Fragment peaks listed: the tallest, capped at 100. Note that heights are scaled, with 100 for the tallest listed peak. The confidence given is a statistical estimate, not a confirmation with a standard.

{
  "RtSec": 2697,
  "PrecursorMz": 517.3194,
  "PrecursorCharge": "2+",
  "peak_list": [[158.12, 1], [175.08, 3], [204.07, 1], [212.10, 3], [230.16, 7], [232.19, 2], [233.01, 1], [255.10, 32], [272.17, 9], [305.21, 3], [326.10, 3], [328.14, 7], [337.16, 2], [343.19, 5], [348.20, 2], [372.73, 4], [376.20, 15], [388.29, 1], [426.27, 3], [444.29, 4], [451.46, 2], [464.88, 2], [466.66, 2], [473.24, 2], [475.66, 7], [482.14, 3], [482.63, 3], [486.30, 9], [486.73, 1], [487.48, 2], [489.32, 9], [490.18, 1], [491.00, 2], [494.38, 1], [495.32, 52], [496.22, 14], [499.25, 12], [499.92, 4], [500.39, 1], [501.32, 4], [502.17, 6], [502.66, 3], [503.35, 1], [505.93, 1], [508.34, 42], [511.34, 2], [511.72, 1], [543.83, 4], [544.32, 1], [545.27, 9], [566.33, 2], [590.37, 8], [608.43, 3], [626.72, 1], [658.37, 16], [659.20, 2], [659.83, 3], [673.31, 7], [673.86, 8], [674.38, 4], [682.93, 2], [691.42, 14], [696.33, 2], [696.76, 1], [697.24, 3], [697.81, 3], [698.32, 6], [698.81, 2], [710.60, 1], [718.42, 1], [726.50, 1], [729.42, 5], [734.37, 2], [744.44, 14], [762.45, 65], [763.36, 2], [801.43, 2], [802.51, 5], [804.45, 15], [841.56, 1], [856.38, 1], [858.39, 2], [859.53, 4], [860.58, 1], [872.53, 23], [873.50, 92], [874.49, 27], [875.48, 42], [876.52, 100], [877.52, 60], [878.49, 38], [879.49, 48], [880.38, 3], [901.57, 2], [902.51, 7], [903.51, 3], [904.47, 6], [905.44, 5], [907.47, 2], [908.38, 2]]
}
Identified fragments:
- y1, 175.08
- y2, 272.17
- y3, 343.19
- y4, 444.29
- y5, 545.27
- y6, 658.37
- b1, 376.20
- b2, 489.32
- b3, 590.37
- b4, 691.42
- b5, 762.45
- b6, 859.53
- y2-NH3, 255.10
- y4-H2O, 426.27
- b4-H2O, 673.31
- b5-H2O, 744.44
- precursor-H2O++, 508.34
- b2 13C, 490.18
- y6 13C, 659.20
- b5 13C, 763.36
- b6 13C, 860.58
Likeliest peptide: [TMTpro]-ALTTAPR
Estimated confidence: 99%
Molecular formula: C39[13C]7H81N11[15N]2O13
Calculated mass: 1032.6252 Da
Bonds covered: 6 of 6
From protein: Uracil-DNA glycosylase (ung, A0A291Q3C2)
Location: 129-135

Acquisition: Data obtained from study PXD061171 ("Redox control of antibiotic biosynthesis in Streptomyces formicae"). Derived from Streptomyces formicae. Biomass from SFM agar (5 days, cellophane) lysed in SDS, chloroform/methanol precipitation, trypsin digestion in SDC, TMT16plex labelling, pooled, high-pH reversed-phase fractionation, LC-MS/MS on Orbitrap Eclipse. Recorded for this sample: material: whole-cell biomass; medium: SFM agar; time: 5 days growth. Proteolysis: trypsin. Data were collected with CID fragmentation on Orbitrap Eclipse. Fragment masses are of low resolution, good to about 0.5 m/z.